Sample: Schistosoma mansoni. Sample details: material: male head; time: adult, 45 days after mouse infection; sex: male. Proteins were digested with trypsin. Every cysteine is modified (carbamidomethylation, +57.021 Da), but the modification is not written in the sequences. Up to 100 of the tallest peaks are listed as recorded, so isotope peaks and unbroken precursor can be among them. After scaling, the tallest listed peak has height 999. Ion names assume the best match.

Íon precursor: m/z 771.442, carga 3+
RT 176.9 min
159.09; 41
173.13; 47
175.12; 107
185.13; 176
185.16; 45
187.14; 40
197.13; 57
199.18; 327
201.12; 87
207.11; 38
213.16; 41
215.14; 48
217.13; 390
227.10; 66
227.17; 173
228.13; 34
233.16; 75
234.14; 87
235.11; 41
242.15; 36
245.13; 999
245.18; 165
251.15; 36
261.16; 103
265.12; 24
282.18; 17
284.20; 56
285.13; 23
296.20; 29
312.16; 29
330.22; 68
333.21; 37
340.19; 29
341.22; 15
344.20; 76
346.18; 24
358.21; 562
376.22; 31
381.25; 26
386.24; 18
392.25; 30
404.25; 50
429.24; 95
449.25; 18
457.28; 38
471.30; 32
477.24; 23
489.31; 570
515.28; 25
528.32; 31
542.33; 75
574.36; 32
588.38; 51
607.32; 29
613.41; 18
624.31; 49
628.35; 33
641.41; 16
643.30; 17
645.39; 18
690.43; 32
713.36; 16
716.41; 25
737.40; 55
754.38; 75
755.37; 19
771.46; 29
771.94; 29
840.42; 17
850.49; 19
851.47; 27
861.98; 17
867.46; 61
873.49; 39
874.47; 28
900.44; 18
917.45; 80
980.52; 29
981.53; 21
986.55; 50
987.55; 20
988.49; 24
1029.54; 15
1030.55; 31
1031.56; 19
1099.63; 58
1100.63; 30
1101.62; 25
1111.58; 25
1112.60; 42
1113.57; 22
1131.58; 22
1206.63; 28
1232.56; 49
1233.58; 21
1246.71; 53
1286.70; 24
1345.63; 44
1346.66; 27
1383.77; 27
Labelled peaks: y2 +SK 234.14 | y3 +V 333.21 | y4 +A 404.25 | y6 +GL 574.36 | y7 +A 645.39 | y9 +NN 873.49 | y12 +FLI 1246.71 | y13 +H 1383.77 | y16++ +PEL 861.98 | b2 +II 227.17 | y4-H2O 386.24 | a2 199.18
Sequence: IIVTYPELHFLINNAGLAVSK
Confidence in the match: 0.90
Modifications: none; Share of listed intensity explained: 13%; Backbone bonds with an ion: 10 of 20; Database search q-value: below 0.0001; Residues whose order the peaks leave open: V3-Y5, P6-L8, F10-I12, G16-L17, S20-K21